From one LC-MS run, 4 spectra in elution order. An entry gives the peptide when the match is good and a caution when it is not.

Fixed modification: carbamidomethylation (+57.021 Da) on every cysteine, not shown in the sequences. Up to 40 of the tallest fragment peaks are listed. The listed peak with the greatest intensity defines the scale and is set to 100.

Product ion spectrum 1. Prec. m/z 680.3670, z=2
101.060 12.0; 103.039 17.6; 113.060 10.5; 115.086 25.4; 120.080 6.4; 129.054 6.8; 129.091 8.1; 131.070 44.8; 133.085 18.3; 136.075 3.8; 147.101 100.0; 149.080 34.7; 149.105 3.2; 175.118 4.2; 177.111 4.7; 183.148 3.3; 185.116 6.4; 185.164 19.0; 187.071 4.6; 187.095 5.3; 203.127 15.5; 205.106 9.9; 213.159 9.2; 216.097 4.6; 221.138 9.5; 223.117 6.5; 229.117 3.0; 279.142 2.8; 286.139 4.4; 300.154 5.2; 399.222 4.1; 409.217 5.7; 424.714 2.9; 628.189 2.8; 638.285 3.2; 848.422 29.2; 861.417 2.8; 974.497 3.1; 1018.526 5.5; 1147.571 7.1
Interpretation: IVEGLPINDFSR [very high]
Mods: none | Theoretical neutral mass: 1358.7194 Da | Share of listed intensity explained: 22% | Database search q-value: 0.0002
Peak labels:
120.08: Imm-F
175.12: y1
185.16: a2
213.16: b2
286.14: VEG internal
300.15: EGL internal
399.22: b4
409.22: y3
424.71: y7++
638.29: y5
848.42: y7
1018.53: y9
1147.57: y10

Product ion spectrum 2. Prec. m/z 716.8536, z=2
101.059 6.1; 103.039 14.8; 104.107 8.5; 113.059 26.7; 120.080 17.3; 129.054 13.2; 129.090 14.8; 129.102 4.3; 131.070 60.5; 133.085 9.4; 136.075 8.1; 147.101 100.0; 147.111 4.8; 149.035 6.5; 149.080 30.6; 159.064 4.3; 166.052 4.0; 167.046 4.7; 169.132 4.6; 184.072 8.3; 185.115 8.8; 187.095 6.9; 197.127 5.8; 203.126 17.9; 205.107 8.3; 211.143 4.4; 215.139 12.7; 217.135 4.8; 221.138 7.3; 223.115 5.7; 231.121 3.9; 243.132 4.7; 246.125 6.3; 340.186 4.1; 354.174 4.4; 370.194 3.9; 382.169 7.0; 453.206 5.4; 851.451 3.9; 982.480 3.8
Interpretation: not identified

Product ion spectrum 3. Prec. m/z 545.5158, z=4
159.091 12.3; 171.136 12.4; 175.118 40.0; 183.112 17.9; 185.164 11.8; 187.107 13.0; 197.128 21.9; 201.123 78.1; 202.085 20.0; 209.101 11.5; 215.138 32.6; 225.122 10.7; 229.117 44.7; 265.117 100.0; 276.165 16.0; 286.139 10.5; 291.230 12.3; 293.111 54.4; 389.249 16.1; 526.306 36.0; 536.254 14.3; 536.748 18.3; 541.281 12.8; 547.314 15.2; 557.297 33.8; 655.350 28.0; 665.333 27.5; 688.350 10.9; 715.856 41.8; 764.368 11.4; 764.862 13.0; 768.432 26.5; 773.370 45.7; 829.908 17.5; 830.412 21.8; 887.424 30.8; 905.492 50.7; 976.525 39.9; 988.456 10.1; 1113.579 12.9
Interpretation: YEIDLDTSEHAHLEHITR [very high]
Mods: none | Theoretical neutral mass: 2178.0342 Da | Share of listed intensity explained: 81% | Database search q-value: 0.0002
Peak labels:
175.12: y1
197.13: IT-H2O internal
201.12: ID-CO internal
209.10: HA internal
215.14: IT internal
229.12: ID internal
265.12: a2
276.17: y2
293.11: b2
389.25: y3
526.31: y4
557.30: y9++
655.35: y5
665.33: y11++
715.86: y12++
764.37: y13-H2O++
764.86: y13-NH3++
768.43: y6
773.37: y13++
829.91: y14++
830.41: y14++ iso1
887.42: y15++
905.49: y7
976.53: y8
1113.58: y9

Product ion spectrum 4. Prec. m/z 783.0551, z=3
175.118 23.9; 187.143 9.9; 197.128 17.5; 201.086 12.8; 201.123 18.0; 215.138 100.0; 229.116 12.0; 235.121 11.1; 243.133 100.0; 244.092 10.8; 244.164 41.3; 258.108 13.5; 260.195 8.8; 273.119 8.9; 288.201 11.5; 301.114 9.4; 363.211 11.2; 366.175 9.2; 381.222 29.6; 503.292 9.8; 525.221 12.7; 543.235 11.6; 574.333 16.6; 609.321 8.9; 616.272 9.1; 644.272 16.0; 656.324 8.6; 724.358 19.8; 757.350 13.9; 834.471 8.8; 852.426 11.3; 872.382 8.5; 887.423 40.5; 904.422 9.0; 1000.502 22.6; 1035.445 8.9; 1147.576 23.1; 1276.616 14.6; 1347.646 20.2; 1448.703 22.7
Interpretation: IEIGDGAELTAEFLYDEVHPK picked at isotope +1 [high]
Mods: none | Theoretical neutral mass: 2345.1427 Da | Share of listed intensity explained: 70%
Peak labels:
201.09: AE internal
201.12: EV-CO internal
215.14: a2
229.12: EV internal
243.13: b2
244.09: DGA internal
244.16: y2
258.11: GAE internal
301.11: GDGA internal
363.21: y3-H2O
366.18: EVH internal
381.22: y3
656.32: b7
724.36: y6
887.42: y7
1000.50: y8
1147.58: y9
1276.62: y10
1347.65: y11
1448.70: y12

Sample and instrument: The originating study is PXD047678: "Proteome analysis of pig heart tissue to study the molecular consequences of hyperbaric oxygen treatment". Sample from Sus scrofa domesticus. The sample: material: heart tissue (left ventricle); treatment: control (normobaric ventilation); extract: Triton X-100 insoluble pellet (myofilaments). Digestion was done with trypsin. Precursors were fragmented using HCD; instrument: Q Exactive.